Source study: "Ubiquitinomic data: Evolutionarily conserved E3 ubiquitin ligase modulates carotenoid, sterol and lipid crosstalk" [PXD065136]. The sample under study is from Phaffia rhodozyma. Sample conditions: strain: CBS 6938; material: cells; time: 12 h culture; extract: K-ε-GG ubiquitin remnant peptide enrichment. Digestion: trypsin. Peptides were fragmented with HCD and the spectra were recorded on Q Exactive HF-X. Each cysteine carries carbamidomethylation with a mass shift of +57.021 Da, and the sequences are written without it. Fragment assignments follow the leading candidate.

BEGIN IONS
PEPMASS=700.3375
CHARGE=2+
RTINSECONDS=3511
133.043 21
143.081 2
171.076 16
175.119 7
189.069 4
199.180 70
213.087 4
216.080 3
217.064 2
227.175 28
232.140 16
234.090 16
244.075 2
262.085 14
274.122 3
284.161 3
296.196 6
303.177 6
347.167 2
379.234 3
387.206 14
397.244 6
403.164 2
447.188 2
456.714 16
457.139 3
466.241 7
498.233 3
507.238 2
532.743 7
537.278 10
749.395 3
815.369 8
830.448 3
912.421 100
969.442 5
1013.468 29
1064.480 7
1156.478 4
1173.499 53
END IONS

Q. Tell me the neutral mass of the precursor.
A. 1398.660 Da. Working: subtract the proton mass 1.00728 from the m/z, then multiply by 2.

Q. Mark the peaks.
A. 175.119 y1, 303.177 y3, 466.241 y4, 537.278 y5, 815.369 y7, 912.421 y8, 456.714 y8²⁺, 1013.468 y9, 507.238 y9²⁺, 1173.499 y10, 227.175 b2, 387.206 b3, 498.233 y9-H2O²⁺, 1156.478 y10-NH3, 199.180 a2, 213.087 int(PD), 234.090 int(CT-CO), 244.075 int(CT-H2O), 262.085 int(CT), 274.122 int(IC), 447.188 int(PDYA), 133.043 imm C(cam)

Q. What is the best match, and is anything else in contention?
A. LICTPDYAYGAR
Confidence: confident